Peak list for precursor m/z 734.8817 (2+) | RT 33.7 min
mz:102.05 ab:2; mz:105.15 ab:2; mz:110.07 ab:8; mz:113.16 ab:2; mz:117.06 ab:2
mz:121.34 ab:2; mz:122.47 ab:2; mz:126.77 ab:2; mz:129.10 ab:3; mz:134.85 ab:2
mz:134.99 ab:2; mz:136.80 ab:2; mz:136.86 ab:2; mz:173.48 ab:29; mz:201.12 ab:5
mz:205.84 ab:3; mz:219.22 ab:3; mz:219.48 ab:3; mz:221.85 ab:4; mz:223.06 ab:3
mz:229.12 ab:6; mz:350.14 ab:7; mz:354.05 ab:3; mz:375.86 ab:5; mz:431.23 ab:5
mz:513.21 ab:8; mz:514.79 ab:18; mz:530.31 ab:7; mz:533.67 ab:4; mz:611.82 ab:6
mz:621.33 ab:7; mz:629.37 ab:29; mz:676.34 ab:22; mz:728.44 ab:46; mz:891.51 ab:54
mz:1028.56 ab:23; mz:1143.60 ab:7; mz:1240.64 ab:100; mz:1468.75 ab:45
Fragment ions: y11 = 1240.64 | y8 = 891.51 | y7 = 728.44 | parent = 1468.75 | y6 = 629.37 | y9 = 1028.56 | y12-H2O(2+) = 676.34 | y9(2+) = 514.79 | int PDHY = 513.21 | imm(H) = 110.07 | y10 = 1143.60 | y5 = 530.31 | int PDH = 350.14 | y11-H2O(2+) = 611.82 | b2 = 229.12 | y4 = 431.23 | a2 = 201.12 | imm(E) = 102.05
Proposed peptide: VEPDHYVVVGAQR
Assignment confidence: secure, 99%
Could also be: none close
Theoretical neutral mass: 1467.7470 Da
Cleavages seen: 8 of 12
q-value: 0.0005
From protein: Transferrin receptor protein 1 (TFRC, P02786)
Protein positions: 397-409
Measured neutral mass: 1467.749 Da
Order not shown by the fragments: V1-E2, G10-R13

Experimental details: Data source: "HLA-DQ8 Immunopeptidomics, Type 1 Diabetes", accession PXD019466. Sample species: Homo sapiens. The sample: material: B lymphoblastoid cells (EBV-transformed), HLA-DQ8 immunopurified peptides; extract: anti-HLA-DQ immunoaffinity, acid elution. These peptides were analyzed without prior protease digestion. The instrument was Orbitrap Fusion.